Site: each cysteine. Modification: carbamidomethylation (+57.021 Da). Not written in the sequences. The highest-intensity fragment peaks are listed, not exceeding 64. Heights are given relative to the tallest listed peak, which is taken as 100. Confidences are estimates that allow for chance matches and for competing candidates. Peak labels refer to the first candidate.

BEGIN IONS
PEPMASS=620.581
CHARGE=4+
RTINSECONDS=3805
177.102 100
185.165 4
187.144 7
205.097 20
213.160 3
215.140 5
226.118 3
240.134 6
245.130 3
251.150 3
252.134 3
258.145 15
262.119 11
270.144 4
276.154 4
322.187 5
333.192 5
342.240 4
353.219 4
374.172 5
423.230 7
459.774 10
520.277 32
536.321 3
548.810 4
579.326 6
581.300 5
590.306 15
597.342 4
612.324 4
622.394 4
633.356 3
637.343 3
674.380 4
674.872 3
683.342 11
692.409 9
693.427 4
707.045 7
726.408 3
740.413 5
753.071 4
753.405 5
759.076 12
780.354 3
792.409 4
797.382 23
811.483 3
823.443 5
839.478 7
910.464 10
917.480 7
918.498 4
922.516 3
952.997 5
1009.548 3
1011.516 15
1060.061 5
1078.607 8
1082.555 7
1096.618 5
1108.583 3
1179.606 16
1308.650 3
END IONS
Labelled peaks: 177.10 (a_2), 187.14 (internal-TL-CO), 205.10 (b_2), 215.14 (internal-TL), 245.13 (internal-PF), 251.15 (internal-HI), 252.13 (internal-PAT-H2O), 258.15 (y_2-H2O), 262.12 (b_3), 270.14 (internal-PAT), 276.15 (y_2), 322.19 (internal-LAH), 374.17 (internal-PFE), 520.28 (y_4), 581.30 (y_10-H2O²⁺), 590.31 (y_10²⁺), 683.34 (y_5), 707.05 (y_18³⁺), 759.08 (y_20³⁺), 780.35 (y_6-NH3), 792.41 (y_13²⁺), 797.38 (y_6), 910.46 (y_7), 917.48 (y_15²⁺), 953.00 (y_16²⁺), 1009.55 (y_17²⁺), 1011.52 (y_8), 1060.06 (y_18²⁺), 1082.56 (y_9), 1179.61 (y_10), 1308.65 (y_11)
Interpretation: GFGVTLAHIFKEPATINYPFEK - 99%
Calculated monoisotopic mass: 2478.2947 Da
Matched intensity: 71%
Protein match: 4Fe-4S ferredoxin-type domain-containing protein (PSYICH_LOCUS15311, A0A9P0DAB7)
Position in protein: 70-91
Protein's organism: Psylliodes chrysocephalus

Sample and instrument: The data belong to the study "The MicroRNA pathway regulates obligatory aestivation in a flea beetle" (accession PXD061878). This sample is of Psylliodes chrysocephalus origin. The study asks whether the microRNA pathway regulates obligatory summer dormancy (aestivation) in the cabbage stem flea beetle. Female adults fed dsRNA against Dicer-1 and Drosha, or control dsRNA against GFP, were sampled before aestivation (5 days) and during aestivation (15 days), with controls also at 30 days. Whole-body proteomes were compared by label-free quantification. Recorded for this sample: material: whole body, adult females (pool of 4). Proteins were cut into peptides with trypsin. For these measurements the instrument was Q Exactive and fragmentation was done by HCD.